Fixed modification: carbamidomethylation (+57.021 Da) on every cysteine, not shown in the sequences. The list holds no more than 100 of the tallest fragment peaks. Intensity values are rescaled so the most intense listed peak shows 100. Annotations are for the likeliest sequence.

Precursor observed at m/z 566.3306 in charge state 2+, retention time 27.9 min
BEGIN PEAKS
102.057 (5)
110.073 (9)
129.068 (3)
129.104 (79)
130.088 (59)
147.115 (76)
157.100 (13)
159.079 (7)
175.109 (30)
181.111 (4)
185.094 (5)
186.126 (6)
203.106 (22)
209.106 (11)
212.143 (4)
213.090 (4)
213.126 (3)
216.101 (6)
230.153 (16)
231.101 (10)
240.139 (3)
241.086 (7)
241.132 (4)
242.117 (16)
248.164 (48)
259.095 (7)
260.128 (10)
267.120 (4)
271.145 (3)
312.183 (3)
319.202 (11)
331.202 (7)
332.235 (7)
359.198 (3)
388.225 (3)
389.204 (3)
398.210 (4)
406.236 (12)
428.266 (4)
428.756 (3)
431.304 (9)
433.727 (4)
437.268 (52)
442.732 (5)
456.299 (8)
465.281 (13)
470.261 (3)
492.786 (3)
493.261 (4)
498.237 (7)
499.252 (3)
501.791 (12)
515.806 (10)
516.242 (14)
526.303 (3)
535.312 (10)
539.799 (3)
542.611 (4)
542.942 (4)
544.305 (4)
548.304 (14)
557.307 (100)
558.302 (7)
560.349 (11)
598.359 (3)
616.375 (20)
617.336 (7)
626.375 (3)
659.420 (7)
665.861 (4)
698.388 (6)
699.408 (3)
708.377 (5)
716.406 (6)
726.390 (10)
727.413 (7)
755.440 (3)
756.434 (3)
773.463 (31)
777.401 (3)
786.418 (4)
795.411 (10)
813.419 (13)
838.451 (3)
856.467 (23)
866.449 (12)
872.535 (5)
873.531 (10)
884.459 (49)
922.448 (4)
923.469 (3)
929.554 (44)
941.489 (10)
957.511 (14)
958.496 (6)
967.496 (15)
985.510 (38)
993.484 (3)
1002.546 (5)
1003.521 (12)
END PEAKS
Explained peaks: y1 at 147.115; y3 at 332.235; y4 at 431.304; y5 at 560.349; y6 at 659.420; y7 at 773.463; y8 at 872.535; y9 at 929.554; y9++ at 465.281; y10++ at 515.806; b2 at 203.106; b3 at 260.128; b4 at 359.198; y1-H2O at 129.104; y1-NH3 at 130.088; y7-NH3 at 756.434; b2-H2O at 185.094; b3-H2O at 242.117; a2 at 175.109; a4 at 331.202; int. GVN at 271.145; imm. E at 102.057
Likeliest peptide: TTGVNVEVGKK (prob. 0.99)
Modified residues: none
Molecular formula: C48H86N14O17
Cleavages seen: 9 of 10

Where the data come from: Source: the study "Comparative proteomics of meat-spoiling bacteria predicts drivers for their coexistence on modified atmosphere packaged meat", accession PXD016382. Conditions of this sample: material: bacterial cells; medium: meat simulation medium; time: exponential growth phase. enzyme=trypsin. Instrument: Q Exactive HF-X; fragmentation: HCD.